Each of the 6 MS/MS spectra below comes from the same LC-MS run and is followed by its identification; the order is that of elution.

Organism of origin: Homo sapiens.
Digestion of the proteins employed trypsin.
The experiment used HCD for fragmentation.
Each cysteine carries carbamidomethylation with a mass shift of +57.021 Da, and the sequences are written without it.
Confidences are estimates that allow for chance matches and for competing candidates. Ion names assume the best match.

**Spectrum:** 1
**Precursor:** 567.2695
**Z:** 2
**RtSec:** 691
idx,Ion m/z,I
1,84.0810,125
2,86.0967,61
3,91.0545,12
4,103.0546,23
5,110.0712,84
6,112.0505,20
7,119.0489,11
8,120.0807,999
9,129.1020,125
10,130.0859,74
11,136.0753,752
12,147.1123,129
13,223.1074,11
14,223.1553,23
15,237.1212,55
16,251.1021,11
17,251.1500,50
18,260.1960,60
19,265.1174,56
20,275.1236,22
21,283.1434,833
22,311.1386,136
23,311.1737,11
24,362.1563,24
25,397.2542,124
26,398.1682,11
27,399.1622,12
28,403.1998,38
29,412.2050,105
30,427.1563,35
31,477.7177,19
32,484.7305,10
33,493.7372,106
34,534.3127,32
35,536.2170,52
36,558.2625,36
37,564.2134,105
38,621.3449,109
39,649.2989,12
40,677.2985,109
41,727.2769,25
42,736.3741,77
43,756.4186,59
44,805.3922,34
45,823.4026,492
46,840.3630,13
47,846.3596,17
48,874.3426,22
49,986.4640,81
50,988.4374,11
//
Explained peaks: 147.1123 = y1, 260.1960 = y2, 397.2542 = y3, 534.3127 = y4, 621.3449 = y5, 311.1737 = y5(2+), 736.3741 = y6, 823.4026 = y7, 412.2050 = y7(2+), 986.4640 = y8, 493.7372 = y8(2+), 311.1386 = b2, 398.1682 = b3, 874.3426 = b7, 129.1020 = y1-18, 130.0859 = y1-17, 805.3922 = y7-18, 403.1998 = y7-18(2+), 484.7305 = y8-18(2+), 283.1434 = a2, 558.2625 = precursor-18(2+), 223.1074 = YS-28 internal, 223.1553 = HL-28 internal, 251.1021 = YS internal, 251.1500 = HL internal, 275.1236 = HH internal, 362.1563 = SHH internal, 427.1563 = SDSH internal, 84.0810 = imm. K-17, 86.0967 = imm. L/I, 110.0712 = imm. H, 120.0807 = imm. F, 136.0753 = imm. Y
Best hit: FYSDSHHLK 99%
Elemental formula: C52H72N14O15 | Calculated monoisotopic mass: 1132.5302 Da | Precursor mass error: -5.0 ppm | Bond coverage: 8 of 8

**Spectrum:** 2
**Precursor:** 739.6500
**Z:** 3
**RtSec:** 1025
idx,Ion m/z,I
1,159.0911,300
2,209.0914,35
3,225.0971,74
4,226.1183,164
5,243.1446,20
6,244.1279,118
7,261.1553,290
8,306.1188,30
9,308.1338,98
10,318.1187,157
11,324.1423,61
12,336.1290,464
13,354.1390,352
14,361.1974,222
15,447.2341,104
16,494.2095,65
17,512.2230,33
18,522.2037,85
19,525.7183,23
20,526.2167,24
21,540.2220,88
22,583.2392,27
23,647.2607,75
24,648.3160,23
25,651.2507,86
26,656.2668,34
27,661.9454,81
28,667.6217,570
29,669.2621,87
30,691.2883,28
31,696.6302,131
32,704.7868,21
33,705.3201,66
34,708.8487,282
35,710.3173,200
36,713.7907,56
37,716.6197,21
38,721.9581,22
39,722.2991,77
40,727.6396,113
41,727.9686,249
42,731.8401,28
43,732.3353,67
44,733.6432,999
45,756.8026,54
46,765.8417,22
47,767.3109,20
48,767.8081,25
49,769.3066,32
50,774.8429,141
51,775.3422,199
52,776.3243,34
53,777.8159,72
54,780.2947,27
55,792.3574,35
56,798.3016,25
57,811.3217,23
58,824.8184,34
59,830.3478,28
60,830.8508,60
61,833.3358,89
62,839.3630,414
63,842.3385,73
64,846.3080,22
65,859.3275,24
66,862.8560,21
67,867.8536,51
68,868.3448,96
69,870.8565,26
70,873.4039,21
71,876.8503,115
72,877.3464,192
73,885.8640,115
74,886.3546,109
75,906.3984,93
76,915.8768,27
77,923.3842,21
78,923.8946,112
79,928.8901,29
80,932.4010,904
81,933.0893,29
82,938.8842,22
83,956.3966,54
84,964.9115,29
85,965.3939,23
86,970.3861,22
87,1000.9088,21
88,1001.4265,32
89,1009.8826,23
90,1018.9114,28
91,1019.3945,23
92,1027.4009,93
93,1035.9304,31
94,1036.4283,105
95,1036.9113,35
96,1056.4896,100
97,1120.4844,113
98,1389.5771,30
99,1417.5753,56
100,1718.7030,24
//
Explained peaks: 261.1553 = y2, 447.2341 = y3, 648.3160 = y5, 705.3201 = y6, 792.3574 = y7, 906.3984 = y8, 710.3173 = y12(2+), 774.8429 = y13(2+), 839.3630 = y14(2+), 932.4010 = y15(2+), 667.6217 = y16(3+), 696.6302 = y17(3+), 354.1390 = b3, 540.2220 = b4, 669.2621 = b5, 798.3016 = b6, 656.2668 = b10(2+), 756.8026 = b12(2+), 842.3385 = b14(2+), 885.8640 = b15(2+), 1035.9304 = b17(2+), 243.1446 = y2-18, 244.1279 = y2-17, 775.3422 = y7-17, 765.8417 = y13-18(2+), 830.3478 = y14-18(2+), 830.8508 = y14-17(2+), 923.3842 = y15-18(2+), 923.8946 = y15-17(2+), 336.1290 = b3-18, 522.2037 = b4-18, 651.2507 = b5-18, 780.2947 = b6-18, 525.7183 = b8-18(2+), 526.2167 = b8-17(2+), 583.2392 = b9-17(2+), 647.2607 = b10-18(2+), 704.7868 = b11-17(2+), 776.3243 = b13-18(2+), 833.3358 = b14-18(2+), 876.8503 = b15-18(2+), 877.3464 = b15-17(2+), 970.3861 = b16-17(2+), 1027.4009 = b17-17(2+), 512.2230 = a4, 733.6432 = precursor-18(3+), 225.0971 = SH internal, 324.1423 = HW internal, 159.0911 = imm. W
Best hit: ESHWEENRNENSGNSWNK 99%
Elemental formula: C91H129N31O35 | Calculated monoisotopic mass: 2215.9267 Da | Precursor mass error: +0.6 ppm | Bond coverage: 14 of 17

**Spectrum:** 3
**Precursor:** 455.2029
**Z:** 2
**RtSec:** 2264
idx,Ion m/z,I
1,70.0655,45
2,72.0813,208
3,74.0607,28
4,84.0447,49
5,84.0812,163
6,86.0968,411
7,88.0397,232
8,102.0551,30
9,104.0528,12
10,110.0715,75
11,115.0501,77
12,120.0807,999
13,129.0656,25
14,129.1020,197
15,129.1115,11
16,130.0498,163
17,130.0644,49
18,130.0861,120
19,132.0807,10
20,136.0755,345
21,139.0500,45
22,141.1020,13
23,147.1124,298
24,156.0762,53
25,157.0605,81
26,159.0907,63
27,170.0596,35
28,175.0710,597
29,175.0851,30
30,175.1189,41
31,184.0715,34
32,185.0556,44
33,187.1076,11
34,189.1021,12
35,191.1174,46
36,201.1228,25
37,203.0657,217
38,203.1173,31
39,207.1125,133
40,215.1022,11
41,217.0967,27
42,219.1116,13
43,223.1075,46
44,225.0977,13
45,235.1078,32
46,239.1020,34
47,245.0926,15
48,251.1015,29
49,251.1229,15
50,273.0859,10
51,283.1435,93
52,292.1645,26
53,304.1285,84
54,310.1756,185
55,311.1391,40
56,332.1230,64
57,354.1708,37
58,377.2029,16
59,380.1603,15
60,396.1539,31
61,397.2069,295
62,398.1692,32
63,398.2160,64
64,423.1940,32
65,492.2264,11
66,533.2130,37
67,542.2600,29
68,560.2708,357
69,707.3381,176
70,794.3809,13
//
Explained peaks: 147.1124 = y1, 310.1756 = y2, 397.2069 = y3, 560.2708 = y4, 707.3381 = y5, 354.1708 = y5(2+), 203.0657 = b2, 129.1020 = y1-18, 130.0861 = y1-17, 292.1645 = y2-18, 542.2600 = y4-18, 185.0556 = b2-18, 332.1230 = b3-18, 88.0397 = a1, 175.0710 = a2, 207.1125 = SF-28 internal, 217.0967 = SF-18 internal, 223.1075 = YS-28 internal, 235.1078 = SF internal, 251.1015 = YS internal, 283.1435 = FY-28 internal, 311.1391 = FY internal, 380.1603 = SFY-18 internal, 398.1692 = SFY internal, 84.0812 = imm. K-17, 120.0807 = imm. F, 136.0755 = imm. Y
Best hit: DSFYSYK 99%
Elemental formula: C43H56N8O14 | Calculated monoisotopic mass: 908.3916 Da | Precursor mass error: -0.4 ppm | Bond coverage: 5 of 6

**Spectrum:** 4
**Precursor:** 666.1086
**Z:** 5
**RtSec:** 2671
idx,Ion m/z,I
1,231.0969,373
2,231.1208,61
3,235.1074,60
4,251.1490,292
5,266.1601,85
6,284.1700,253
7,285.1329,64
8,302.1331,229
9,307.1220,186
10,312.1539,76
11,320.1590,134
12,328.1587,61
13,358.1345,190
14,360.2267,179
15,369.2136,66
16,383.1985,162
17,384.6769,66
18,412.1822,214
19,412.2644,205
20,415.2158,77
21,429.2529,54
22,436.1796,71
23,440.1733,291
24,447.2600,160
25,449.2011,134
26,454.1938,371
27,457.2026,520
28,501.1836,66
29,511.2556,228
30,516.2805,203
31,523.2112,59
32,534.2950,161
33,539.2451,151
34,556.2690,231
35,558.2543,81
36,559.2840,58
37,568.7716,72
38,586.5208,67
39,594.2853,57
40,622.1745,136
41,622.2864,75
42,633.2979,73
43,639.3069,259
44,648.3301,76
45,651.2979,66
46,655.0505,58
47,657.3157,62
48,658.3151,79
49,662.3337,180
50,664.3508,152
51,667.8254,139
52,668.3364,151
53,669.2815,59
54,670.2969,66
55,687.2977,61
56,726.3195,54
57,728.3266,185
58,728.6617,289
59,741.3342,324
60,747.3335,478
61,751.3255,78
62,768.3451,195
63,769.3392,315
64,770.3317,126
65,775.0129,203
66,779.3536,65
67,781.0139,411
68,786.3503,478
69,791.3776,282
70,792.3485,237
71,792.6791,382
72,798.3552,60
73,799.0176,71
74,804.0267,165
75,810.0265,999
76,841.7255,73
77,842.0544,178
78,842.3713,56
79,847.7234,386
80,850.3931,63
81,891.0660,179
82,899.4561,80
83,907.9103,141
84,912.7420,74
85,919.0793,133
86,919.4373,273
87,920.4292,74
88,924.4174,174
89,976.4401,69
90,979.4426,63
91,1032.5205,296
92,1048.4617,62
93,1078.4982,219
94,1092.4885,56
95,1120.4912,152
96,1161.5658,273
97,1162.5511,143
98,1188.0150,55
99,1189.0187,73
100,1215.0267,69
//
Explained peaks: 284.1700 = y2, 412.2644 = y3, 664.3508 = y5, 511.2556 = y8(2+), 568.7716 = y9(2+), 633.2979 = y10(2+), 850.3931 = y14(2+), 907.9103 = y15(2+), 976.4401 = y16(2+), 651.2979 = y16(3+), 670.2969 = y17(3+), 1048.4617 = y18(2+), 728.3266 = y19(3+), 1120.4912 = y20(2+), 747.3335 = y20(3+), 781.0139 = y21(3+), 810.0265 = y22(3+), 847.7234 = y23(3+), 924.4174 = y25(3+), 328.1587 = b4, 457.2026 = b5, 556.2690 = b6, 657.3157 = b7, 786.3503 = b8, 266.1601 = y2-18, 440.1733 = b5-17, 539.2451 = b6-17, 639.3069 = b7-18, 768.3451 = b8-18, 769.3392 = b8-17, 231.0969 = TE internal, 358.1345 = GGNE internal, 728.6617 = y19(3+) M+1
Best hit: VGGNEVTELSTGSSGHDSSLFEDKNDHDKHK 99%
Elemental formula: C137H212N42O55 | Calculated monoisotopic mass: 3325.5083 Da | Precursor mass error: -0.5 ppm | Bond coverage: 20 of 30

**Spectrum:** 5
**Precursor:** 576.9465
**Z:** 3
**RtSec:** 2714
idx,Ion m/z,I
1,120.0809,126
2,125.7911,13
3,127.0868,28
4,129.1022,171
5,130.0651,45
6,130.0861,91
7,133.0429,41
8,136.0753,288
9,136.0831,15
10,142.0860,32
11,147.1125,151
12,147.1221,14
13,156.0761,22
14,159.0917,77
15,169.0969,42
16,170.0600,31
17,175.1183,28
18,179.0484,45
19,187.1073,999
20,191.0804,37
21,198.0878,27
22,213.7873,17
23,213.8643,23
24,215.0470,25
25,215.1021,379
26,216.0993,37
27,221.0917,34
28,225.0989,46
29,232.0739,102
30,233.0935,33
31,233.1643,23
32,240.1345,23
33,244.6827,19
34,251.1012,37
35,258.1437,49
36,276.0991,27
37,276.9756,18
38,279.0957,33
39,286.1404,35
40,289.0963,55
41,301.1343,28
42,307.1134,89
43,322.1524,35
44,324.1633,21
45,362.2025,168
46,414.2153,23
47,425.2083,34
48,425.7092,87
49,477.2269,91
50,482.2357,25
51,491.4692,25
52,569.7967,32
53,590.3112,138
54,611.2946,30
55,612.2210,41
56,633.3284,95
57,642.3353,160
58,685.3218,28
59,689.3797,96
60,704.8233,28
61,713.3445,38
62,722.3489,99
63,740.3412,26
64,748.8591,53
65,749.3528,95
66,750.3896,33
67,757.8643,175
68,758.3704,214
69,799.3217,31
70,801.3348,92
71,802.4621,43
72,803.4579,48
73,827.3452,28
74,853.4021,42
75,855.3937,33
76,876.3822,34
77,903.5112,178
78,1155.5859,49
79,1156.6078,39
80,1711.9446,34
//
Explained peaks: 147.1125 = y1, 362.2025 = y3, 477.2269 = y4, 590.3112 = y5, 689.3797 = y6, 802.4621 = y7, 903.5112 = y8, 1155.5859 = y10, 642.3353 = y12(2+), 722.3489 = y13(2+), 757.8643 = y14(2+), 215.1021 = b2, 286.1404 = b3, 129.1022 = y1-18, 130.0861 = y1-17, 569.7967 = y10-17(2+), 633.3284 = y12-18(2+), 713.3445 = y13-18(2+), 748.8591 = y14-18(2+), 749.3528 = y14-17(2+), 187.1073 = a2, 258.1437 = a3, 198.0878 = SQ-18 internal, 216.0993 = SQ internal, 232.0739 = AC internal, 289.0963 = ACG internal, 133.0429 = imm. C(cam), 758.3704 = y14(2+) M+1
Best hit: DVACGAN[+0.9840]HTLVLDSQK 99%
Elemental formula: C71H117N21O27S | Calculated monoisotopic mass: 1727.8148 Da | Precursor mass error: +1.6 ppm | Bond coverage: 11 of 15

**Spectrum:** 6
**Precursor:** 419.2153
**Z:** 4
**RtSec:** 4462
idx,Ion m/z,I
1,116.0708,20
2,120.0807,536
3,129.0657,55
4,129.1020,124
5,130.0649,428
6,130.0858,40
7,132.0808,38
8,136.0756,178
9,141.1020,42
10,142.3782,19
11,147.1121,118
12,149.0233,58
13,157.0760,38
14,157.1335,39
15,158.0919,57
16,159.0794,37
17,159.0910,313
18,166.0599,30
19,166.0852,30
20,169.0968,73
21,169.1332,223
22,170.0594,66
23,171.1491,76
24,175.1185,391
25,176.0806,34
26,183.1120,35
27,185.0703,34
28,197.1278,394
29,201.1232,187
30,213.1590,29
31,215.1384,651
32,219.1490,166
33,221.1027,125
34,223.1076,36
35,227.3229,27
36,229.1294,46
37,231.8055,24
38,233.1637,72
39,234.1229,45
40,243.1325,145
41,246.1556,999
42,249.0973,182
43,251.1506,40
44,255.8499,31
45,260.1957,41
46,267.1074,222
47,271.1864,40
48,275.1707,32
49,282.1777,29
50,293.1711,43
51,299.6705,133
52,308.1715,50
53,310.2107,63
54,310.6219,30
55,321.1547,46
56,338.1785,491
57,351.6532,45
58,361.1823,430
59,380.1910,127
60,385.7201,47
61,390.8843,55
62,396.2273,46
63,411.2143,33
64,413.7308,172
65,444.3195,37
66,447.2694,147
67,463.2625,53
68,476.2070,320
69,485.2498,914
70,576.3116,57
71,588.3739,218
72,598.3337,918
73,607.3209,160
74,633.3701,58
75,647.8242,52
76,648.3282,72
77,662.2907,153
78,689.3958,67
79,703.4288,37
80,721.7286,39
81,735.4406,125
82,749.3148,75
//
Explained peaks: 175.1185 = y1, 246.1556 = y2, 361.1823 = y3, 476.2070 = y4, 662.2907 = y5, 749.3148 = y6, 647.8242 = y11(2+), 243.1325 = b2, 380.1910 = b3, 576.3116 = b5, 689.3958 = b6, 413.7308 = b7(2+), 463.2625 = b8(2+), 158.0919 = y1-17, 229.1294 = y2-17, 648.3282 = b11-18(2+), 215.1384 = a2, 310.2107 = PVL internal, 447.2694 = HPVL internal, 633.3701 = PVLHVS internal, 159.0910 = imm. W
Best hit: LEHPVLHVSWN[+0.9840]DAR 99%
Elemental formula: C75H112N22O22 | Calculated monoisotopic mass: 1672.8322 Da | Precursor mass error: -0.0 ppm | Bond coverage: 11 of 13